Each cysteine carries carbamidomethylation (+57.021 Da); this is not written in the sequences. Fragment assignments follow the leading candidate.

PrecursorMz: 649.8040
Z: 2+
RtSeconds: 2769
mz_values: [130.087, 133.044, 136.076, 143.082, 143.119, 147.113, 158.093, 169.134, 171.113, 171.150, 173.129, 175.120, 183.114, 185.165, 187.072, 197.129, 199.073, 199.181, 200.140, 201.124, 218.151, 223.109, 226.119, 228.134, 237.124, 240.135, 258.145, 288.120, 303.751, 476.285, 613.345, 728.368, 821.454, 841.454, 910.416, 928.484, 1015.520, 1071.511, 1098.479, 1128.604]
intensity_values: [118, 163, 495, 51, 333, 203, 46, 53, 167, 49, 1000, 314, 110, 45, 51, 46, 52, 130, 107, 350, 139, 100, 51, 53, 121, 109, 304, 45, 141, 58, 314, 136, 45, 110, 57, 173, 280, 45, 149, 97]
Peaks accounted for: y1 147.113 | y2 218.151 | y8 910.416 | y10 1098.479 | b2 201.124 | b3 258.145 | y1-NH3 130.087 | y2-H2O 200.140 | b2-H2O 183.114 | b3-H2O 240.135 | a2 173.129 | internal-TDA 288.120
Best candidate: SLGMTDAFEEAK
Estimated confidence: 90%
Modified residues: none
Chemical formula: C55H87N13O21S
Calculated mass: 1297.5860 Da
Backbone bonds with an ion: 5 of 11
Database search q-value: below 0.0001
Protein: Serpin B8 (SERPINB8, A0A3Q2LD63)
Protein positions: 326-337
Protein's organism: Equus caballus
Neutral mass: 1297.593 Da

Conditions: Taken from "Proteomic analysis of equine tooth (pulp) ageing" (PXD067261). Taxonomy: Equus caballus. Experimental condition: material: dental pulp of cheek tooth; extract: guanidine hydrochloride extract. Protease used: trypsin. MS instrument: Q Exactive HF.